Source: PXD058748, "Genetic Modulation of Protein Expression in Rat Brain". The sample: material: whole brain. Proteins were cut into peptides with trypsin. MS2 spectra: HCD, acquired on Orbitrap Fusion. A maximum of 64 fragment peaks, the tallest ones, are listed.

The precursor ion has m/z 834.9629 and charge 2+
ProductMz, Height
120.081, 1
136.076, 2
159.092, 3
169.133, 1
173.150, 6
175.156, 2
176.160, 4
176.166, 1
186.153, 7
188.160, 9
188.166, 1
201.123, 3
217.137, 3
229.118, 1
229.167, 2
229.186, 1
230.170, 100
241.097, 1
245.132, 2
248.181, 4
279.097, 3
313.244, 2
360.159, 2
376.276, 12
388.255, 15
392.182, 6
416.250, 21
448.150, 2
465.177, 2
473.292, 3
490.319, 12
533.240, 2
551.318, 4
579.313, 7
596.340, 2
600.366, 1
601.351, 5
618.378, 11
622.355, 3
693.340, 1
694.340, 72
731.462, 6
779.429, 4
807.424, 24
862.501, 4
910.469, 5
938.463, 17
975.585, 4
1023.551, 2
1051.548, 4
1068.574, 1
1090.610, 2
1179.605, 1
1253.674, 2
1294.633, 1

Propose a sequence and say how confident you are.
- (+229.16)-WYDLMIQNK(+229.16) (confidence 0.99)

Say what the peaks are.
imm(Y)	136.08
imm(W)	159.09
int. DL-CO	201.12
int. LM-CO	217.14
int. DL	229.12
cleaved tag	230.17
int. LM	245.13
int. YD	279.10
int. DLM	360.16
y1	376.28
a1	388.26
int. YDL	392.18
b1	416.25
y2-NH3	473.29
y2	490.32
a2	551.32
b2	579.31
y3-H2O	600.37
y3-NH3	601.35
y3	618.38
b3	694.34
y4	731.46
a4	779.43
b4	807.42
y5	862.50
a5	910.47
b5	938.46
y6	975.59
a6	1023.55
b6	1051.55
y7	1090.61
b7	1179.61
y8	1253.67

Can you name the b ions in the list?
b1, b2, b3, b4, b5, b6 and b7.

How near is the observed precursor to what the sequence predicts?
m/z (calc) = 834.9628; error = +0.1 ppm.

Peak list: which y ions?
y1, y2, y3, y4, y5, y6, y7 and y8.

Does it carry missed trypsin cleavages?
None were missed.